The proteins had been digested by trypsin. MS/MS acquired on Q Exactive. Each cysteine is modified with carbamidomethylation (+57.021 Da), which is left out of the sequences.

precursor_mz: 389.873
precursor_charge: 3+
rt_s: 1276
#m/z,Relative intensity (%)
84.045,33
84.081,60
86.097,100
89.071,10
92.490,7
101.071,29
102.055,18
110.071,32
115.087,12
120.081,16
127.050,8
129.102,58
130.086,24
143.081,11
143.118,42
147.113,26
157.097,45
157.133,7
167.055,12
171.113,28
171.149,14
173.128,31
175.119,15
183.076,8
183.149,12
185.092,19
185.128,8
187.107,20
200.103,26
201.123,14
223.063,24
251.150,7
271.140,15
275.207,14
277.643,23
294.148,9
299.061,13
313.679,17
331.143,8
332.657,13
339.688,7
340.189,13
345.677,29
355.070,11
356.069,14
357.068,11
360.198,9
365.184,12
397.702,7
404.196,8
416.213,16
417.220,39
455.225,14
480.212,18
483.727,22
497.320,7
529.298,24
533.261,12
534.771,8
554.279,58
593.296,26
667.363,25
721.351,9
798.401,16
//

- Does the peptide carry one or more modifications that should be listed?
  Negative.

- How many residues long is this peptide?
  Number of residues: 12.

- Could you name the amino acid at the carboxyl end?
  R, arginine.

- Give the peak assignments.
  175.12 y1 +R, 360.20 y4 +GGA, 417.22 y5 +G, 554.28 y6 +H, 277.64 y6²⁺, 667.36 y7 +L, 798.40 y8 +M, 534.77 y11²⁺ +AAQ, 171.11 b2 +VA, 455.23 y9-NH3²⁺, 143.12 a2, 271.14 internal AAQ, 331.14 internal AQM, 84.05 Imm-Q-NH3, 86.10 Imm-L/I, 101.07 Imm-Q, 110.07 Imm-H

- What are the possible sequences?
  VAAQMLHGGGAR [0.99]